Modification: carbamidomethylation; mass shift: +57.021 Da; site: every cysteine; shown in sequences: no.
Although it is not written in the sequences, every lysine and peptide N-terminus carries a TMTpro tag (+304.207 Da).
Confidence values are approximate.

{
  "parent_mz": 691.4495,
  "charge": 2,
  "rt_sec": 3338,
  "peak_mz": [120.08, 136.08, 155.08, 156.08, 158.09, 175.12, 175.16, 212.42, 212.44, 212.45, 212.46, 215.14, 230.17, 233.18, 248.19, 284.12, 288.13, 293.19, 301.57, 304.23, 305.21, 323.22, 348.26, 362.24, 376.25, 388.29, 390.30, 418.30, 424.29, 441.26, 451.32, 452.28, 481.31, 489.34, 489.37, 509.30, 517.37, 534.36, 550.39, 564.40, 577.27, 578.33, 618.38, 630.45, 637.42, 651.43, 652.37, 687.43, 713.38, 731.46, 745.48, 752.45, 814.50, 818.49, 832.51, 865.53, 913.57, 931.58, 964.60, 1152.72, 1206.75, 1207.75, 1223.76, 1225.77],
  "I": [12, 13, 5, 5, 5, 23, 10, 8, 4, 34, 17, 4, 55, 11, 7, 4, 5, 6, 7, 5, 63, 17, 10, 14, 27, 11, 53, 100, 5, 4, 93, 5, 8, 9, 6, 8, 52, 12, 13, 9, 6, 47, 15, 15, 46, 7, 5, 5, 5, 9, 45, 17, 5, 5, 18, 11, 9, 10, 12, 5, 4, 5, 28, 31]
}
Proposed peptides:
1. IVLDSVK	0.99
Formula: C51[13C]14H114N10[15N]4O17
Calculated mass: 1380.8837 Da
Precursor mass error: +0.5 ppm
Intensity explained: 51%
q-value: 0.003
Neutral mass: 1380.884 Da
Order not fixed by the main ion series: none
Ion assignments: 451.32 [y1], 550.39 [y2], 637.42 [y3], 752.45 [y4], 865.53 [y5], 964.60 [y6], 418.30 [b1], 517.37 [b2], 630.45 [b3], 745.48 [b4], 832.51 [b5], 931.58 [b6], 814.50 [b5-18], 913.57 [b6-18], 390.30 [a1], 489.37 [a2], 305.21 [cleaved tag]

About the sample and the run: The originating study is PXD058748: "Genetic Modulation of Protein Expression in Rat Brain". The analysed material came from Rattus norvegicus. Recorded for this sample: material: whole brain. The protease here was trypsin. Fragmentation was carried out by HCD, with Orbitrap Fusion as the instrument.